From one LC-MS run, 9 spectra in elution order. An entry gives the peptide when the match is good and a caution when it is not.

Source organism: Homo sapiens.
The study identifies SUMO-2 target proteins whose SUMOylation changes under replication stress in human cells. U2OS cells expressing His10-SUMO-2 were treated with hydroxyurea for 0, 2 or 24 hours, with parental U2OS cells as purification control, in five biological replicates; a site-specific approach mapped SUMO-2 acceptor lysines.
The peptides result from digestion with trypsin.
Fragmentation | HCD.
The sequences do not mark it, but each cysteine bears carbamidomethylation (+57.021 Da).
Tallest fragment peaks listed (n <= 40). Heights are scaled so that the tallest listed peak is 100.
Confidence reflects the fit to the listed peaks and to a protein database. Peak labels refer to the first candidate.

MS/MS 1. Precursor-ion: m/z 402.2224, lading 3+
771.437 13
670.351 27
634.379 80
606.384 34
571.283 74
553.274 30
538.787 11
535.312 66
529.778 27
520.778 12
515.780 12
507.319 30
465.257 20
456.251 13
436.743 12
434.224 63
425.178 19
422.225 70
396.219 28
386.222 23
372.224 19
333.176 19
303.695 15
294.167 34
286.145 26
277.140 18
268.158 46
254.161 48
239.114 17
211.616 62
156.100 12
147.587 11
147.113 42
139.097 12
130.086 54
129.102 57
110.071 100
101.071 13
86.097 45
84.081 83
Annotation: imm. K-NH3 at 84.081; imm. L/I at 86.097; imm. Q at 101.071; imm. H at 110.071; y1-H2O at 129.102; y1-NH3 at 130.086; y1 at 147.113; b2²⁺ at 147.587; b3²⁺ at 211.616; internal HT at 239.114; b4²⁺ at 268.158; b2-NH3 at 277.140; y5²⁺ at 286.145; b2 at 294.167; y3 at 333.176; b6²⁺ at 386.222; prec-H2O³⁺ at 396.219; b3 at 422.225; internal HTGE at 425.178; y4 at 434.224; b7²⁺ at 436.743; y8²⁺ at 456.251; b8²⁺ at 465.257; y9-H2O²⁺ at 515.780; b9-H2O²⁺ at 520.778; b9²⁺ at 529.778; b4 at 535.312; y5-H2O at 553.274; y5 at 571.283; a5 at 606.384; b5 at 634.379; y6 at 670.351; b6 at 771.437
Best match: RHQLVHTGEK
P(correct): 90%
Measured neutral mass: 1203.645 Da; Order taken from the database: R1-H2

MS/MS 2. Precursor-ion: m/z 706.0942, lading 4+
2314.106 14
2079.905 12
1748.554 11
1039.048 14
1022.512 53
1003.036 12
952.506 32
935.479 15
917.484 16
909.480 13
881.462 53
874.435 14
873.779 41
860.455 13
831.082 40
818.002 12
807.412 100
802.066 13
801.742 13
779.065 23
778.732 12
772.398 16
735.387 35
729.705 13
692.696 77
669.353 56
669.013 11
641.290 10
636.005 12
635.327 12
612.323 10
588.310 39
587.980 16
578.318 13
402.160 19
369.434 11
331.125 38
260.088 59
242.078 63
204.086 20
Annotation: b3-H2O at 242.078; b3 at 260.088; b4 at 331.125; b5 at 402.160; y15³⁺ at 587.980; y17³⁺ at 635.327; y18³⁺ at 669.013; y19³⁺ at 692.696; y20³⁺ at 735.387; y22³⁺ at 807.412; y23³⁺ at 831.082; y25³⁺ at 873.779; y15²⁺ at 881.462; y17²⁺ at 952.506; y18²⁺ at 1003.036
Best match: DSGAASEQATAAPNPCSSSSRTTRRKK
P(correct): 90%
Species: Homo sapiens; Measured neutral mass: 2820.348 Da; Order taken from the database: D1-S2, S6-E7, P13-K27

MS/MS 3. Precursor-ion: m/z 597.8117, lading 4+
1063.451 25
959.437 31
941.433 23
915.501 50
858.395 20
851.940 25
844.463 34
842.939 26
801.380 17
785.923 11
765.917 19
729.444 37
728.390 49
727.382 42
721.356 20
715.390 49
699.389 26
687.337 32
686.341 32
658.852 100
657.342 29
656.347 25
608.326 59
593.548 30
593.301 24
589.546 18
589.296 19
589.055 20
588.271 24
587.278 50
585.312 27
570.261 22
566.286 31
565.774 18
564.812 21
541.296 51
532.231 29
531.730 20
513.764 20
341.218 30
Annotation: y10²⁺ at 564.812; b6-NH3 at 570.261; b6 at 587.278; prec-H2O⁴⁺ at 593.301; prec-NH3⁴⁺ at 593.548; y11²⁺ at 608.326; y12²⁺ at 658.852; b7 at 686.341; y13²⁺ at 715.390; y6 at 729.444; y14²⁺ at 765.917; y15-NH3²⁺ at 785.923; b8 at 801.380; y16-H2O²⁺ at 842.939; y7 at 844.463; y16²⁺ at 851.940; b9 at 858.395; y8 at 915.501; b10-H2O at 941.433; b10 at 959.437
Best match: KGTENGVN[Deamidated]GTLTSNVADSPRNKK
P(correct): 95%
Species: Homo sapiens; Measured neutral mass: 2387.218 Da; Order taken from the database: K1-G6, N14-V15, S18-K23

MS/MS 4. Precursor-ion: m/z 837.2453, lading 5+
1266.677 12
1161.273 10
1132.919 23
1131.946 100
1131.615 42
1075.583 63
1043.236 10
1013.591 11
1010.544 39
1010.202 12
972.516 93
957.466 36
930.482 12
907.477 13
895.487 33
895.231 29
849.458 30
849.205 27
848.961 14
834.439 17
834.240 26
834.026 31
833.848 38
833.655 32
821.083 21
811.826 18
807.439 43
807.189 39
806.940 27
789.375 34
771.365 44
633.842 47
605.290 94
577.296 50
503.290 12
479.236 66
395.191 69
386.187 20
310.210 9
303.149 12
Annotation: b5²⁺ at 303.149; internal PVL at 310.210; b7-H2O²⁺ at 386.187; b7²⁺ at 395.191; b9²⁺ at 479.236; y4 at 503.290; b11²⁺ at 577.296; b5 at 605.290; b12²⁺ at 633.842; b7-H2O at 771.365; b7 at 789.375; b9 at 957.466; y26³⁺ at 972.516; y27³⁺ at 1010.202; y27³⁺+i at 1010.544; y28³⁺ at 1043.236; y29³⁺ at 1075.583; y31³⁺ at 1131.615; y31³⁺+i at 1131.946; b12 at 1266.677
Best match: RHSSHPSPAPVLPVNALGHTRSSTEQIRAHLNTEAREK isolated at M+1
P(correct): 55%
Alternatives: something unlisted 45%
Measured neutral mass: 4181.190 Da (M+1 peak)

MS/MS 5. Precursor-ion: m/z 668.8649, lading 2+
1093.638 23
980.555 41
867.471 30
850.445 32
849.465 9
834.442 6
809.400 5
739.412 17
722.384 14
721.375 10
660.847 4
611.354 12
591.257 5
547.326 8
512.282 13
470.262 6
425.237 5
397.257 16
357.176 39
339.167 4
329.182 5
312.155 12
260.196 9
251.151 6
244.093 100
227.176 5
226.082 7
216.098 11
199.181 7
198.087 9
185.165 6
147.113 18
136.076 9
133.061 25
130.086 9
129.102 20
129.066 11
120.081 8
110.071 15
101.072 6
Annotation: imm. Q at 101.072; imm. H at 110.071; y1-H2O at 129.102; y1-NH3 at 130.086; y1 at 147.113; internal LL-CO at 199.181; a2 at 216.098; b2-H2O at 226.082; internal LL at 227.176; b2 at 244.093; internal HL at 251.151; y2 at 260.196; a3 at 329.182; b3-H2O at 339.167; b3 at 357.176; y3 at 397.257; y7-H2O²⁺ at 425.237; b4 at 470.262; y4 at 512.282; y9²⁺ at 547.326; y5 at 611.354; y6-NH3 at 722.384; y6 at 739.412; y7-H2O at 849.465; y7-NH3 at 850.445; y7 at 867.471; y8 at 980.555; y9 at 1093.638
Best match: N[Deamidated]QLLQQVDHLK
P(correct): 70%
Alternatives: NQ[Deamidated]LLQQVDHLK 25%
Same sequence; the site is what is uncertain.
Species: Homo sapiens; Measured neutral mass: 1335.715 Da

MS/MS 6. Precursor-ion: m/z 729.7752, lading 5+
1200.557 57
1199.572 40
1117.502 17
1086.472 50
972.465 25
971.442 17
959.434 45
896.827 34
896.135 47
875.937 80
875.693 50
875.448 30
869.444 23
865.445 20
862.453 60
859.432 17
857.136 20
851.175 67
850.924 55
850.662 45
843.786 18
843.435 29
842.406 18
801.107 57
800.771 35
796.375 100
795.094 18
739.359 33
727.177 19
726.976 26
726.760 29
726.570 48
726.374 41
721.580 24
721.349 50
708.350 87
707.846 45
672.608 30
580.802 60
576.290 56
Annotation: b4 at 576.290; b5-H2O at 721.349; prec-NH3⁵⁺ at 726.374; prec-NH3⁵⁺+i at 726.570; b5 at 739.359; b6 at 796.375; y22³⁺ at 800.771; y22³⁺+i at 801.107; y24³⁺ at 862.453; y25³⁺ at 896.135; b7 at 959.434; b9 at 1117.502
Best match: [Carbamyl]-RYNVYGYTGQGVFSNVVRARDNARANQEVAVK
P(correct): 60%
Alternatives: something unlisted 40%
Measured neutral mass: 3643.840 Da

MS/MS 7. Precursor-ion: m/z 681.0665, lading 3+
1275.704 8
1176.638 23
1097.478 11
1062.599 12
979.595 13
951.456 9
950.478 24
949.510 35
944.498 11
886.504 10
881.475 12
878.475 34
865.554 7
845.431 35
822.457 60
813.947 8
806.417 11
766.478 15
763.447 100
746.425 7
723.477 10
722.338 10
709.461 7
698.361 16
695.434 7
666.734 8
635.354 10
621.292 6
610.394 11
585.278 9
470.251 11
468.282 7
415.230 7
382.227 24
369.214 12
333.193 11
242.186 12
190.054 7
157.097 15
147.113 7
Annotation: y1 at 147.113; b1 at 157.097; a2 at 242.186; internal PSLA at 369.214; y6²⁺ at 382.227; internal PSLAV at 468.282; y6-NH3 at 746.425; y6 at 763.447; b7 at 766.478; y15-NH3²⁺ at 813.947; y15²⁺ at 822.457; b8 at 865.554; y7 at 878.475; y16²⁺ at 886.504; y8 at 949.510; b9 at 979.595; y9 at 1062.599; y10 at 1176.638; y11 at 1275.704
Best match: [Carbamyl]-LLKPSLAVNLADPYRSLK
P(correct): 99%
Species: Homo sapiens; Measured neutral mass: 2040.178 Da; Order taken from the database: P4-A7, P13-L17
Looks chimeric with: KYDVDTLDM[Oxidation]VFLDHWK (3+, m/z 681.00): y2 at 333.193; y3 at 470.251; y4 at 585.278; b5 at 621.292; y5 at 698.361; b6 at 722.338; y6 at 845.431; y7 at 944.498; b9 at 1097.478

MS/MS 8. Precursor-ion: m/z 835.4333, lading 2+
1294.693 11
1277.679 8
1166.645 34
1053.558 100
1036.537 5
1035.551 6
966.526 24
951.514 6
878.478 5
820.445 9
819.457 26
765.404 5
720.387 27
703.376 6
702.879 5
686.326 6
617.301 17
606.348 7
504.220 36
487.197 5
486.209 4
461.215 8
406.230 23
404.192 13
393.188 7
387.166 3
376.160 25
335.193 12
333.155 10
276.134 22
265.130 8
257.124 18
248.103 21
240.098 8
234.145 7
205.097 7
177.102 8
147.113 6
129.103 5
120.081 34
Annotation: imm. F at 120.081; y1-H2O at 129.103; y1 at 147.113; y2 at 234.145; b2 at 248.103; internal QQ at 257.124; internal FQ at 276.134; y3 at 335.193; b3 at 376.160; internal FQQ at 404.192; y4 at 406.230; b4-H2O at 486.209; b4-NH3 at 487.197; b4 at 504.220; y6 at 606.348; b5 at 617.301; b6-H2O at 686.326; y13-H2O²⁺ at 702.879; y13-H2O²⁺+i at 703.376; y7 at 720.387; y8 at 819.457; y9 at 966.526; y10-H2O at 1035.551; y10-NH3 at 1036.537; y10 at 1053.558; y11 at 1166.645; y12-NH3 at 1277.679; y12 at 1294.693
Best match: [Carbamyl]-GFQQISFVNSIATSK
P(correct): 99%
Species: Homo sapiens; Measured neutral mass: 1668.852 Da; Order taken from the database: G1-F2, S10-I11

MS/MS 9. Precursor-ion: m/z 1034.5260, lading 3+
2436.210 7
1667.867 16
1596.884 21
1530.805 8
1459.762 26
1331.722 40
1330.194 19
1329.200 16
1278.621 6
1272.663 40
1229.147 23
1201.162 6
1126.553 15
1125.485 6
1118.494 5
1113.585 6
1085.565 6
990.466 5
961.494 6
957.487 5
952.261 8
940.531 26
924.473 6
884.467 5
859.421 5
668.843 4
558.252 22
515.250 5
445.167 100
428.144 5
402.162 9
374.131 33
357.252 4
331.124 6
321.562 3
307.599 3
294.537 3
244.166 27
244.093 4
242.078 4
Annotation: b2-H2O at 242.078; internal EN at 244.093; y2 at 244.166; internal SEN at 331.124; y3 at 357.252; b3 at 374.131; b4-NH3 at 428.144; b4 at 445.167; b5 at 558.252; y24²⁺ at 1229.147; y25²⁺ at 1272.663; y26²⁺ at 1329.200; y12 at 1331.722; y14 at 1459.762; y15 at 1530.805; y16 at 1667.867
Best match: [Carbamyl]-SENALSGGQSSLFIHAGAPTVSSENFILPK
P(correct): 90%
Species: Homo sapiens; Measured neutral mass: 3100.556 Da; Order taken from the database: S1-N3, G7-I14, G17-A18, P19-I27, P29-K30